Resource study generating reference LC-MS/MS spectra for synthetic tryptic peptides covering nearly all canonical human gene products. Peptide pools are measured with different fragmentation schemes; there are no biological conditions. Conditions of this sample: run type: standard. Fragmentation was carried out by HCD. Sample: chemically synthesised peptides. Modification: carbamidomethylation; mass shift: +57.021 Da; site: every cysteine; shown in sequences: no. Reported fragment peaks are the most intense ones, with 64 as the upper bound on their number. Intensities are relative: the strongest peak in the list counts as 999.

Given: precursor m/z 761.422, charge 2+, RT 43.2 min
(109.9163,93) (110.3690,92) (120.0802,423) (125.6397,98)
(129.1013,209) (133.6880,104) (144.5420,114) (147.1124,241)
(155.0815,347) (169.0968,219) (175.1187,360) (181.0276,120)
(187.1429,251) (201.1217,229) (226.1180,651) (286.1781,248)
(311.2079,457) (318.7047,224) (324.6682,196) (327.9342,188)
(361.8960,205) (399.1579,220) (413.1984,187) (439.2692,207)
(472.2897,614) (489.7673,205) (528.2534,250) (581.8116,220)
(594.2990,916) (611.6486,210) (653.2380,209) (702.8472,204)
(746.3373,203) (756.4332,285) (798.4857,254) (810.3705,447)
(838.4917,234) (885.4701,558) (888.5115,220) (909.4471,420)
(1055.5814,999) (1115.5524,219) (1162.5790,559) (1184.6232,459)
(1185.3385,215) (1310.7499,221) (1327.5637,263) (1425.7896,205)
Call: GPALQGLENGLPTVR (prob. 0.99)
Modifications: none | Formula: C66H112N20O21 | Calculated mass: 1520.8311 Da | Matched intensity: 27% | Residues whose order the peaks leave open: G1-P2, L4-Q5, G6-L7, N9-L11, P12-V14
What each peak is:
(109.9163,93) [?] (110.3690,92) [?] (120.0802,423) [?] (125.6397,98) [?]
(129.1013,209) [?] (133.6880,104) [?] (144.5420,114) [?] (147.1124,241) [?]
(155.0815,347) [b2] (169.0968,219) [?] (175.1187,360) [y1] (181.0276,120) [?]
(187.1429,251) [?] (201.1217,229) [?] (226.1180,651) [b3] (286.1781,248) [?]
(311.2079,457) [?] (318.7047,224) [?] (324.6682,196) [?] (327.9342,188) [?]
(361.8960,205) [?] (399.1579,220) [?] (413.1984,187) [?] (439.2692,207) [?]
(472.2897,614) [y4] (489.7673,205) [?] (528.2534,250) [?] (581.8116,220) [?]
(594.2990,916) [?] (611.6486,210) [?] (653.2380,209) [?] (702.8472,204) [?]
(746.3373,203) [?] (756.4332,285) [y7] (798.4857,254) [?] (810.3705,447) [?]
(838.4917,234) [?] (885.4701,558) [y8] (888.5115,220) [?] (909.4471,420) [?]
(1055.5814,999) [y10] (1115.5524,219) [?] (1162.5790,559) [?] (1184.6232,459) [?]
(1185.3385,215) [?] (1310.7499,221) [?] (1327.5637,263) [?] (1425.7896,205) [?]